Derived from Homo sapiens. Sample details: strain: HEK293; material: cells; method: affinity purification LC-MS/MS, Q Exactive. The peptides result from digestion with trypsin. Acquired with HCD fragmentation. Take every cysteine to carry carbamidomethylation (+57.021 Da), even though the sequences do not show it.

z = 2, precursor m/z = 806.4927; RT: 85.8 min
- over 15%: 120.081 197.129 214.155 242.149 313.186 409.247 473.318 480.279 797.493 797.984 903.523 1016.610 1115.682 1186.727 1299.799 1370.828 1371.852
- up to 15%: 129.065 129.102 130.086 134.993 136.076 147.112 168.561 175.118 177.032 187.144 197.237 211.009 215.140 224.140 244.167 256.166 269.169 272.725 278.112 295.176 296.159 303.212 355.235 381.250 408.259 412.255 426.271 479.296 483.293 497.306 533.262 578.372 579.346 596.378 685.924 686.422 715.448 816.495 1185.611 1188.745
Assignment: QIALAVLSTELAVRK
Conf.: 99%
Other possibilities: none
Modifications: none; Theoretical neutral mass: 1610.9719 Da; Error: -0.7 ppm; Matched intensity: 79%; Backbone bonds with an ion: 11 of 14; Protein: Multifunctional protein CAD (CAD, P27708); Location: 875-889; Measured neutral mass: 1610.971 Da; Stretches of unproven order: Q1-I2, E10-L11, A12-V13
Ions assigned: 1016.610 [y(9)], 797.984 [precursor-NH3^2], 214.155 [a(2)], 903.523 [y(8)], 313.186 [b(3)], 797.493 [precursor-H2O^2], 1186.727 [y(11)], 1115.682 [y(10)], 242.149 [b(2)], 1370.828 [y(13)], 480.279 [b(5)-NH3], 1299.799 [y(12)], 409.247 [b(4)-NH3], 473.318 [y(4)], 596.378 [b(6)], 497.306 [b(5)], 426.271 [b(4)], 295.176 [b(3)-H2O], 715.448 [y(6)], 816.495 [y(7)], 479.296 [b(5)-H2O], 578.372 [b(6)-H2O], 129.102 [y(1)-H2O], 408.259 [b(4)-H2O], 579.346 [b(6)-NH3], 147.112 [y(1)], 256.166 [int(ALA)], 686.422 [y(13)^2 13C], 355.235 [int(ALAV)], 224.140 [b(2)-H2O], 303.212 [y(2)], 685.924 [y(13)^2], 296.159 [b(3)-NH3], 130.086 [y(1)-NH3]